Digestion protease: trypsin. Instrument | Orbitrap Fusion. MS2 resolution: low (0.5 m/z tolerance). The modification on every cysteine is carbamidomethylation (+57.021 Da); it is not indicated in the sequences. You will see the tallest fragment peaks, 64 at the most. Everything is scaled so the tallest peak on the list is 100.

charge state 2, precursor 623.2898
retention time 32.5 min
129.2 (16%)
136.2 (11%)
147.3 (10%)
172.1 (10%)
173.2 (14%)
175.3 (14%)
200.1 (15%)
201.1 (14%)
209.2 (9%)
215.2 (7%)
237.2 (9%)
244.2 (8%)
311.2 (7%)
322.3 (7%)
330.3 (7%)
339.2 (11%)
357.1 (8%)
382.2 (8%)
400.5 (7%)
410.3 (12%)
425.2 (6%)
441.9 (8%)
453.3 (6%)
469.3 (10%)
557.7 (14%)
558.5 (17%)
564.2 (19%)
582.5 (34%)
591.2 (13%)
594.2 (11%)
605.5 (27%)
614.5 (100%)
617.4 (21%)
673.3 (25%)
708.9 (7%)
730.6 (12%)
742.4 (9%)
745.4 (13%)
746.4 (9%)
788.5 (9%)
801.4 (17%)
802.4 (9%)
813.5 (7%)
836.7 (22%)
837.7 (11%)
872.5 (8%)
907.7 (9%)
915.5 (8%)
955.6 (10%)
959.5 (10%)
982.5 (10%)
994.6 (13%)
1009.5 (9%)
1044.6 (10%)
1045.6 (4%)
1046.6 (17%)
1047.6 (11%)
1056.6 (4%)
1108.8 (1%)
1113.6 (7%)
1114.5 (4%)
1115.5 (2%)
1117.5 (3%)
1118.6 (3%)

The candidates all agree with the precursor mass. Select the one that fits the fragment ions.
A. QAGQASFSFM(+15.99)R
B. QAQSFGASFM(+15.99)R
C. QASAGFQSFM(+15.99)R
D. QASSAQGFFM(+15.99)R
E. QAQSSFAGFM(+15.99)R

D, peptide QASSAQGFFM(+15.99)R.

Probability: 99%
Peak identities:
172.1 → a2
175.3 → y1
200.1 → b2
322.3 → y2
357.1 → b4-NH3
469.3 → y3
614.5 → precursor-H2O²⁺
673.3 → y5
801.4 → y6
802.4 → y6 iso1
872.5 → y7
959.5 → y8
1046.6 → y9
1047.6 → y9 iso1
1117.5 → y10
1118.6 → y10 iso1